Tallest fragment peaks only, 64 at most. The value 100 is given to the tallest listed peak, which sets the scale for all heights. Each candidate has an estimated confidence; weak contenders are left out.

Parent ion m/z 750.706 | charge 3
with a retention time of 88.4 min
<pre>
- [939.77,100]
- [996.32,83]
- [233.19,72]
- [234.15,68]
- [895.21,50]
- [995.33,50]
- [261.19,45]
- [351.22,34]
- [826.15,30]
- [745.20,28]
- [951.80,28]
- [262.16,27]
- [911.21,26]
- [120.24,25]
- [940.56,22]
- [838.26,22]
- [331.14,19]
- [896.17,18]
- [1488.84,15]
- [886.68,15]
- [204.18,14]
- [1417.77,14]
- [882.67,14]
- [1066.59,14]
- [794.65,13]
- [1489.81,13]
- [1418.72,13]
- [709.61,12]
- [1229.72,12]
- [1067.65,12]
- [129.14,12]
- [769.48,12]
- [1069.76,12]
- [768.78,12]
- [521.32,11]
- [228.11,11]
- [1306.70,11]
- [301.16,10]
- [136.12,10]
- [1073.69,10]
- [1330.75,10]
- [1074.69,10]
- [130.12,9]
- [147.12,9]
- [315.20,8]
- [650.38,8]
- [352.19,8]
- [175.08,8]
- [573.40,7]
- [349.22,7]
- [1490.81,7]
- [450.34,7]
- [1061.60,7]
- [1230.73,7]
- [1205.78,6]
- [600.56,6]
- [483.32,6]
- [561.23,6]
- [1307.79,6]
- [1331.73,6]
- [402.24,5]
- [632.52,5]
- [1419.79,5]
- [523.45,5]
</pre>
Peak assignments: {"y1": 147.12, "y5": 632.52, "y9": 1066.59, "y10": 1229.72, "y11": 1330.75, "y12": 1417.77, "y12++": 709.61, "y13": 1488.84, "y14++": 794.65, "y15++": 838.26, "y16++": 895.21, "y17++": 951.80, "y18++": 995.33, "b3": 349.22, "b3++": 175.08, "y1-H2O": 129.14, "b3-H2O": 331.14, "imm. F": 120.24, "imm. Y": 136.12, "y9 isotope": 1067.65, "y10 isotope": 1230.73, "y11 isotope": 1331.73, "y12 isotope": 1418.72, "y13 isotope": 1489.81}
Potential peptides: {"NFSINSVASTYSEFARELSK": "99%"}
PTMs: none; Calculated monoisotopic mass: 2249.0964 Da; From protein: Isoform 2 of Protein regulator of cytokinesis 1 (PRC1, O43663-2); Position in protein: 539-558; Precursor neutral mass: 2249.096 Da; Order taken from the database: N1-F2, S12-A15, R16-S19

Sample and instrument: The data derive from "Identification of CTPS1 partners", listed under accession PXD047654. Biological source: Homo sapiens. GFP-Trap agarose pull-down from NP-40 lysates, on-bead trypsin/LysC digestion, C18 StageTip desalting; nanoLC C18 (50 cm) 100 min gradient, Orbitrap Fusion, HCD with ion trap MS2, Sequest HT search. Sample details: strain: HEK293T; material: cells; extract: GFP-Trap immunoprecipitate, on-bead tryptic digest. Protease used: trypsin. The peptide ions were fragmented by HCD; the mass spectrometer was Orbitrap Fusion. Expect fragment mass errors of up to 0.5 m/z.